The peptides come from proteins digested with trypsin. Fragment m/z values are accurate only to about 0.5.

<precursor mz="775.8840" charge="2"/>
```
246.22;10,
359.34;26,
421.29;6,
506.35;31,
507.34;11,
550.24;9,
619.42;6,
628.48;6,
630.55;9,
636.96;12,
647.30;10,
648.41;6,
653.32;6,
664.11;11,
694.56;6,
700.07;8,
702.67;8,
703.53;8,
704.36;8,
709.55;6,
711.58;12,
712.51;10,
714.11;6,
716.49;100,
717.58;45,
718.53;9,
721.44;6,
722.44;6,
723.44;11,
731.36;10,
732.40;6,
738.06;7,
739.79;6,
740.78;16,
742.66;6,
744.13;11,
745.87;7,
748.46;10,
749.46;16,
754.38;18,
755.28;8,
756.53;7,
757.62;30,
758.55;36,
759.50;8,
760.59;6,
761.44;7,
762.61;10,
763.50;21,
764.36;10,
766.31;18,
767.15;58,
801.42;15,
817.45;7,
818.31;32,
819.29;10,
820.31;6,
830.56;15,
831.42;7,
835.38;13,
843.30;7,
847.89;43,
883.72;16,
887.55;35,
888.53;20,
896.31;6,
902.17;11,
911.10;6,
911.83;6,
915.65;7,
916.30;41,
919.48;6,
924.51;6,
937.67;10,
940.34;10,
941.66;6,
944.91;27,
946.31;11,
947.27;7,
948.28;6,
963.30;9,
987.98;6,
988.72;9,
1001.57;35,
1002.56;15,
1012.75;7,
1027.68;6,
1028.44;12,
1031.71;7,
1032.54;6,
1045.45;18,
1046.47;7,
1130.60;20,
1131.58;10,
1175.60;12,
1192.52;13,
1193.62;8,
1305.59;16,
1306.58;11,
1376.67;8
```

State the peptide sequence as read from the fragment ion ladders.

The precursor ion (m/z 775.8840, charge 2+) has a neutral mass of 1549.753 Da.

y series, read from the C-terminus, starting from water plus a proton (19.018):
y2 246.22: +227.20 = a gap, perhaps A + R, or K/Q + V, or L/I + N
y3 359.34: +113.12 = L/I
y4 506.35: +147.01 = F
y5 619.42: +113.07 = L/I
y6 716.49: +97.07 = P
y7 830.56: +114.07 = N
y8 887.55: +56.99 = G
y9 1001.57: +114.02 = N
y10 1130.60: +129.03 = E
What is left from the last y ion to MH+: 420.16 = an unresolved gap

In the b series, reading runs from the N-terminus and begins at a proton (1.007):
b? 421.29: +420.28 = an unresolved gap
b? 550.24: +128.95 = E
b? 721.44: +171.20 = a gap, perhaps G + N
b? 835.38: +113.94 = N
b? 1045.45: +210.07 = a gap, perhaps L/I + P
b? 1192.52: +147.07 = F
b? 1305.59: +113.07 = L/I
b? 1376.67: +71.08 = A
From: last b ion; to: whole peptide (MH+ - H2O); difference: 156.08 = R

Reading, N- to C-terminus: [420.28]ENGNPLFLAR (unresolved stretches are given as masses). L is written for L/I.

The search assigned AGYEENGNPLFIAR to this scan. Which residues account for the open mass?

420.28: AGYE, 420.164 by calculation
The whole peptide comes to 1549.753 Da, against 1549.753 measured.

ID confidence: confident
Matched peaks: 716.49 y6, 767.15 parent-H2O++, 717.58 y6 iso1, 1001.57 y9, 887.55 y8, 818.31 b8-NH3, 506.35 y4, 359.34 y3, 1130.60 y10, 888.53 y8 iso1, 1045.45 b10, 1305.59 b12, 830.56 y7, 1002.56 y9 iso1, 1192.52 b11, 835.38 b8, 1175.60 b11-NH3, 1028.44 b10-NH3, 1306.58 b12 iso1, 507.34 y4 iso1, 647.30 b6-NH3, 1131.58 y10 iso1, 819.29 b8-NH3 iso1, 246.22 y2, 550.24 b5, 630.55 y11++, 1376.67 b13, 1193.62 b11 iso1, 704.36 b7-NH3, 1046.47 b10 iso1, 831.42 y7 iso1, 817.45 b8-H2O, 619.42 y5, 721.44 b7, 421.29 b4